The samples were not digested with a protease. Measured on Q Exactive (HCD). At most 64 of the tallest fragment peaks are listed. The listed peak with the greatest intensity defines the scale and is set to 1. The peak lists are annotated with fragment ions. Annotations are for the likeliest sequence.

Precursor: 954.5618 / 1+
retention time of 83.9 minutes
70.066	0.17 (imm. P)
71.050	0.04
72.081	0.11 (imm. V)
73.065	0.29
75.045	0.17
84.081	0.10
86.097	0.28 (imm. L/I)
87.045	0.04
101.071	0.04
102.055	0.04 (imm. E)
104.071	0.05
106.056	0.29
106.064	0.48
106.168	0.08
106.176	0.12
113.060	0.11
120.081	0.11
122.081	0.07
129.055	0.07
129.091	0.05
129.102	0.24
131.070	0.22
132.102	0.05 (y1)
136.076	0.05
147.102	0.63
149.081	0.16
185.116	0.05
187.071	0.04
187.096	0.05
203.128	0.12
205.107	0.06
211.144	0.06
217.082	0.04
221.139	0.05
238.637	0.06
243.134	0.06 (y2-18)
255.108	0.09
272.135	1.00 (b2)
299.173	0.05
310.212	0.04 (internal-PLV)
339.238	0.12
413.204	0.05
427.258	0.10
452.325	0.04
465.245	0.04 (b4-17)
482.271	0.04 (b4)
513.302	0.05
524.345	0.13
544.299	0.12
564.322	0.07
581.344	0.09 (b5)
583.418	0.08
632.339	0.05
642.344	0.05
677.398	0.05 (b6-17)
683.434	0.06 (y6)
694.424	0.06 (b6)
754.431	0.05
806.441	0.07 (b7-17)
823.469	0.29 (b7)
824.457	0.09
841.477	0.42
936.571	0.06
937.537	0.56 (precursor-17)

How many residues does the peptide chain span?
Its length is 8 residues.

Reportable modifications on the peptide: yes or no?
None.

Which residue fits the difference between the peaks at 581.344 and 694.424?
Measured gap 113.080 versus residue mass 113.084: a match to leucine or isoleucine (L/I).

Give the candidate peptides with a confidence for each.
RDPLVIEL
Reliability: fairly confident

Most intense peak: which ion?
m/z 272.135, ion b2, the first 2 residues (RD), charge 1+.

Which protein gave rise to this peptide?
Peptidyl-prolyl cis-trans isomerase FKBP11 (FKBP11, Q9NYL4), residues 80 to 87.

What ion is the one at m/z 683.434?
m/z 683.434 is y6: the last 6 residues (PLVIEL), charge 1+.